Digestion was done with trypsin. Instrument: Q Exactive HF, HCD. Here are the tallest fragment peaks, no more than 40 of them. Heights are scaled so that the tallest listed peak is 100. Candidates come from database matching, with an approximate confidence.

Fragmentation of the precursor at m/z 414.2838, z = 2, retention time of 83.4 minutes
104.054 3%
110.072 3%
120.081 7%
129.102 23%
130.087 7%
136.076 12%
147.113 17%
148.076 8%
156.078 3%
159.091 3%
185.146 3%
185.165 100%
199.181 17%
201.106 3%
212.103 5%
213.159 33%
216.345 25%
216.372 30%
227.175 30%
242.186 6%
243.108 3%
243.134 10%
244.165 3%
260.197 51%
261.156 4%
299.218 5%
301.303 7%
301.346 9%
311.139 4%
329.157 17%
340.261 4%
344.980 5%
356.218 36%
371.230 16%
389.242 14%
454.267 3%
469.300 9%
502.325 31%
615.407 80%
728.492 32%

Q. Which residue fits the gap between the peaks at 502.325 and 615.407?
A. Between the peaks lies a gap of 113.082, matching leucine or isoleucine (L/I), for which the residue mass is 113.084.

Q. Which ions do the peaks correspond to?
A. 147.113 is y1 | 260.197 is y2 | 389.242 is y3 | 502.325 is y4 | 615.407 is y5 | 728.492 is y6 | 213.159 is b2 | 129.102 is y1-H2O | 130.087 is y1-NH3 | 242.186 is y2-H2O | 371.230 is y3-H2O | 185.165 is a2 | 199.181 is internal-LL-CO | 227.175 is internal-LL | 243.134 is internal-LE | 340.261 is internal-LLL | 356.218 is internal-LLE | 469.300 is internal-LLLE

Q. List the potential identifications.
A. VLLLELK
Posterior probability: 99%
Alternatives: none found

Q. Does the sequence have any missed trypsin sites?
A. No.

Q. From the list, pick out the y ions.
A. y1, y2, y3, y4, y5 and y6.

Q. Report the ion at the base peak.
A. The ion a2 accounts for m/z 185.165: the first 2 residues (VL), charge 1+, minus CO.

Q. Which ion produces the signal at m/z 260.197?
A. It is y2 at m/z 260.197: the last 2 residues (LK), charge 1+.